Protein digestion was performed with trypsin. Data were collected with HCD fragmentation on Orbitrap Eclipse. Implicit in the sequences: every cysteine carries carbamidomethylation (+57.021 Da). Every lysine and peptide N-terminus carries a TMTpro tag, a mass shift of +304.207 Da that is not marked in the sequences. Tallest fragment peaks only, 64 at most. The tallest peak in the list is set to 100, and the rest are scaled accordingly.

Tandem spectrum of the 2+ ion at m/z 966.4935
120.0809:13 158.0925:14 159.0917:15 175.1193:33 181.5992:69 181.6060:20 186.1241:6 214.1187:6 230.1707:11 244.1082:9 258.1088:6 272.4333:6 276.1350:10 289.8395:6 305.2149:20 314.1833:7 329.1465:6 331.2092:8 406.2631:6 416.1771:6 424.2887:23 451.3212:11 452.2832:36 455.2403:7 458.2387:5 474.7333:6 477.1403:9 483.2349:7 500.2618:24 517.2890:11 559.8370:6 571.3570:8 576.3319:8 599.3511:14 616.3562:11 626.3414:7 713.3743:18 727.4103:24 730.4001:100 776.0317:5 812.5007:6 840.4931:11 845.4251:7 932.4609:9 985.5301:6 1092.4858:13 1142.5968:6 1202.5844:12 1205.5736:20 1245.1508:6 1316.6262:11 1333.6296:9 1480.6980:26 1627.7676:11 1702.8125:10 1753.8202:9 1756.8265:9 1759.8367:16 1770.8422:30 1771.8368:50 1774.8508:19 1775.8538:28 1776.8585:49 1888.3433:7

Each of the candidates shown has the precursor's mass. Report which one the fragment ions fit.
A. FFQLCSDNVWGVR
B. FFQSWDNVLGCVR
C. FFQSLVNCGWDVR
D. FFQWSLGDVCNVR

A, i.e. FFQLCSDNVWGVR.

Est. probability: 0.99
Peak assignments:
imm. F 120.0809
y1-NH3 158.0925
imm. W 159.0917
y1 175.1193
internal NV-CO 186.1241
internal NV 214.1187
internal WG 244.1082
internal FQ 276.1350
tag ion 305.2149
y3-NH3 314.1833
internal DNV 329.1465
y3 331.2092
internal SDNV 416.1771
a1 424.2887
b1 452.2832
internal CSDN 477.1403
y4-NH3 500.2618
y4 517.2890
a2 571.3570
b2 599.3511
y5 616.3562
y6-NH3 713.3743
b3 727.4103
y6 730.4001
a4 812.5007
b4 840.4931
y7 845.4251
y8 932.4609
y9 1092.4858
b7 1202.5844
y10 1205.5736
b8 1316.6262
y11 1333.6296
y12 1480.6980